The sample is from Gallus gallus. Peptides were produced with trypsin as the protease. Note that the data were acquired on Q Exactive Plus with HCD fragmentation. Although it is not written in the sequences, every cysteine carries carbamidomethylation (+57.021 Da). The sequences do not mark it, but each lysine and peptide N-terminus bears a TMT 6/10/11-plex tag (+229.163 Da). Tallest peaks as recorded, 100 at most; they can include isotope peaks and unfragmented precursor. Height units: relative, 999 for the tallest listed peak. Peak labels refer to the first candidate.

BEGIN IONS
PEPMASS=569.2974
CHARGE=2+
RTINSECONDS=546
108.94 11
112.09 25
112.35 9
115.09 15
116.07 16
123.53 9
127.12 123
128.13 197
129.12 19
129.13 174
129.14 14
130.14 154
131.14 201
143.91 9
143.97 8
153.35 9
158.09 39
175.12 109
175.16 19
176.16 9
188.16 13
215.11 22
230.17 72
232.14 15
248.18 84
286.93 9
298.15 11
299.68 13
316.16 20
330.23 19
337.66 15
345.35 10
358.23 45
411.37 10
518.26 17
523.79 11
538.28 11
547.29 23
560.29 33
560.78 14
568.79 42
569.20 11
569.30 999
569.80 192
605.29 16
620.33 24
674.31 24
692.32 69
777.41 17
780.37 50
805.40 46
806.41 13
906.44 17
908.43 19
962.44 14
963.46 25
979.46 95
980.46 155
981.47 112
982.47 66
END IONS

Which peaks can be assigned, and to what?
R-NH3 immonium (112.09); reporter ion (127.12); reporter ion (128.13); reporter ion (129.13); reporter ion (129.14); reporter ion (130.14); reporter ion (131.14); y1-NH3 (158.09); y1 (175.12); y2-NH3 (215.11); tag ion (230.17); y2 (232.14); y3-NH3 (316.16); a1 (330.23); b1 (358.23); b2 (518.26); prec-H2O++ (560.29); prec-NH3++ (560.78); prec++ (569.30); prec++ iso1 (569.80); b3 (605.29); y6 (620.33); b4-H2O (674.31); b4 (692.32); a5 (777.41); y7 (780.37); b5 (805.40); b5 iso1 (806.41); b6 (906.44); b7 (963.46)

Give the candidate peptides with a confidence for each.
QCSSLTGR
Certainty: 0.99

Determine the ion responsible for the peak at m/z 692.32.
The ion at m/z 692.32 is b4, corresponding to the first 4 residues (QCSS), charge 1+.

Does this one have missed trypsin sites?
No missed sites.

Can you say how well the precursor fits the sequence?
Theoretical m/z 569.2978; mass error -0.7 ppm.